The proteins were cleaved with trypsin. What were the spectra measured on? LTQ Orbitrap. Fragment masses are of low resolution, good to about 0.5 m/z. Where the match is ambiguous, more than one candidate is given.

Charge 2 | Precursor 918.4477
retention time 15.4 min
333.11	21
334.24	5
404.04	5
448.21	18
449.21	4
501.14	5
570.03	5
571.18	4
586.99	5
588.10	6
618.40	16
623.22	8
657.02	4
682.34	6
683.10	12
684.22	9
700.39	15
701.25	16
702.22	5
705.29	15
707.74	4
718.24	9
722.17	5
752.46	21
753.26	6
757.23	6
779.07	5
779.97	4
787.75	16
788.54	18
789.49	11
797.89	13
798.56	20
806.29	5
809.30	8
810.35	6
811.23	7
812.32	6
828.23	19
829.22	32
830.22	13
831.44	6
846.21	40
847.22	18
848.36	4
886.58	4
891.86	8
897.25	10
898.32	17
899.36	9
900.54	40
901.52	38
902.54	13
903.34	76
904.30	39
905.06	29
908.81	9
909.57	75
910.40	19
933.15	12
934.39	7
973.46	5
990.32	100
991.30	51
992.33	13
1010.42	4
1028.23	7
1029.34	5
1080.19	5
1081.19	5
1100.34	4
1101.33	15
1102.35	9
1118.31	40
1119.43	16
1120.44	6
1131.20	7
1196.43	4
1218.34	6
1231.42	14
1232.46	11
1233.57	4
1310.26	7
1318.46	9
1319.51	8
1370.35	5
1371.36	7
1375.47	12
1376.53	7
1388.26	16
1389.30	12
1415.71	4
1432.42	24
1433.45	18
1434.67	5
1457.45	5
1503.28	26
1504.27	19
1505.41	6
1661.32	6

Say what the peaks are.
- y4, 448.21
- y6 +GI, 618.40
- y7 +S, 705.29
- y8 +T, 806.29
- y9 +P, 903.34
- y10 +S, 990.32
- y11 +Q, 1118.31
- y12 +L, 1231.42
- y13 +S, 1318.46
- y14 +G, 1375.47
- y15 +G, 1432.42
- y16^2 +A, 752.46
- y17^2 +A, 787.75
- b4, 404.04
- b8, 718.24
- b9 +Q, 846.21
- b10 +S, 933.15
- b12 +PT, 1131.20
- b13 +S, 1218.34
- y11-H2O, 1100.34
- y11-NH3, 1101.33
- b6-NH3, 501.14
- b7-H2O, 586.99
- b7-NH3, 588.10
- b8-NH3, 701.25
- b9-H2O, 828.23
- b9-NH3, 829.22
- b15-NH3, 1371.36
- y3 or b3, 333.11
- p-H2O^2, 909.57
- y4 13C, 449.21
- b8-NH3 13C, 702.22
- b9-NH3 13C, 830.22
- b9 13C, 847.22
- y9 13C, 904.30
- y10 13C, 991.30
- y11-NH3 13C, 1102.35
- y11 13C, 1119.43
- y12 13C, 1232.46
- y13 13C, 1319.51
- y14 13C, 1376.53
- y15 13C, 1433.45

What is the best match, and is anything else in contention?
FNAAGGSLQSPTSGIDGTR (confidence 99%)

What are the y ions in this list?
y4, y6, y7, y8, y9, y10, y11, y12, y13, y14, y15, y16 and y17.

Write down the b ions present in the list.
b4, b8, b9, b10, b12 and b13.

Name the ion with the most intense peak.
m/z 990.32 is labelled y10, which refers to the last 10 residues (SPTSGIDGTR), charge 1+.

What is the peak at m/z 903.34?
It is y9 at m/z 903.34: the last 9 residues (PTSGIDGTR), charge 1+.